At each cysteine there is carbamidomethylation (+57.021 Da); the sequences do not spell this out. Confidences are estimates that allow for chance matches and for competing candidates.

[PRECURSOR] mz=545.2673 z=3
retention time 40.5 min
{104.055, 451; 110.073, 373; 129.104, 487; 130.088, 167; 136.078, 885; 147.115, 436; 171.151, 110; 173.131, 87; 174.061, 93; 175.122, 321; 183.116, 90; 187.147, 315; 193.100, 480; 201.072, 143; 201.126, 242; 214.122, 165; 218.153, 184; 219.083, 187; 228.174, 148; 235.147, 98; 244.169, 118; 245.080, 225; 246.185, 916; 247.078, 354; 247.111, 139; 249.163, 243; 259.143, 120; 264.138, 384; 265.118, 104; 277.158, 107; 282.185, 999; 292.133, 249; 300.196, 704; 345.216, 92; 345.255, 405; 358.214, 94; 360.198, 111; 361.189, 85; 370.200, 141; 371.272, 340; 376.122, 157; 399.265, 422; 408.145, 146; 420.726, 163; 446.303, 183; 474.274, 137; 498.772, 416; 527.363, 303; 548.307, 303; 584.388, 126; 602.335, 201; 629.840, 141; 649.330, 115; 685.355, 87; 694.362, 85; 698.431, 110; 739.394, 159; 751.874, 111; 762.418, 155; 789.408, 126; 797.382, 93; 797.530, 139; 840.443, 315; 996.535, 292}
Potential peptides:
1. MDEYVGVTHQLADR (prob. 0.99)
Modified residues: none
Elemental formula: C69H108N20O24S
Calculated mass: 1632.7566 Da
Precursor mass error: +14.3 ppm
Bonds covered: 11 of 13
Source protein: GntR family transcriptional regulator (RAK27_00955, A0AAW9JL05)
Protein positions: 80-93
Organism: Carnobacterium maltaromaticum
Precursor neutral mass: 1632.780 Da
Order taken from the database: G6-V7, A12-D13
Matched peaks: immonium M 104.055 | immonium H 110.073 | immonium Y 136.078 | y1+ 175.122 | a2+ 219.083 | b2+ 247.078 | y3+ 361.189 | y6++ 370.200 | b3+ 376.122 | internal DEY 408.145 | y7++ 420.726 | y4+ 474.274 | y9++ 498.772 | y10++ 548.307 | y5+ 602.335 | y11++ 629.840 | y12-H2O++ 685.355 | y12++ 694.362 | y6+ 739.394 | y13++ 751.874 | y7+ 840.443 | y9+ 996.535

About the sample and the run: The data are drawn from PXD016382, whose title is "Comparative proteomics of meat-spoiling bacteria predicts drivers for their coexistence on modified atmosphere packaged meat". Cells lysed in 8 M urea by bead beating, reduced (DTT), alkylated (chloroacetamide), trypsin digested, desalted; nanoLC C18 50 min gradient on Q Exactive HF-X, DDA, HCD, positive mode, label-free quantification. Sample conditions: material: bacterial cells; medium: meat simulation medium; time: exponential growth phase. The enzyme used for digestion was trypsin. Mass spectrometer: Q Exactive HF-X. Fragmentation method: HCD.